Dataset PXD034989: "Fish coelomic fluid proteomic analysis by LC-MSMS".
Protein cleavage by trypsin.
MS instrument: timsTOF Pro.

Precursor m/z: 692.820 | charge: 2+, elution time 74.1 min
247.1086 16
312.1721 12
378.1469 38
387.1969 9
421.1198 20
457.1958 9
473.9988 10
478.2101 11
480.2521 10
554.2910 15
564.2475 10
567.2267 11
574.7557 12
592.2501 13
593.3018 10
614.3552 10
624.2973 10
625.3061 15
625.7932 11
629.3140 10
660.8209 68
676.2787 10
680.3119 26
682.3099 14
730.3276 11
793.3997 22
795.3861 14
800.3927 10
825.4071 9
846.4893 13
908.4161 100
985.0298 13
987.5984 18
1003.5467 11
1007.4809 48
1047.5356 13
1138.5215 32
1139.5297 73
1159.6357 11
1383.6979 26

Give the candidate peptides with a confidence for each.
M(+15.99)VMVDLLC(+57.02)EMK (confidence 0.99)

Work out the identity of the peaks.
247.11 b(2); 378.15 b(3); 421.12 internal C(+57.02)EM; 564.25 a(5); 567.23 y(4); 592.25 b(5); 660.82 parent-CH4SO++; 680.31 y(5); 793.40 y(6); 800.39 b(7)-H2O; 908.42 y(7); 1007.48 y(8); 1138.52 y(9)

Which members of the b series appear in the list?
b2, b3 and b5.

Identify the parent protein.
Aminopeptidase W07G4.4 (LOC113107404, A0A6P6Q0D0, Carassius auratus), residues 350 to 360 (shared; other genes: 20).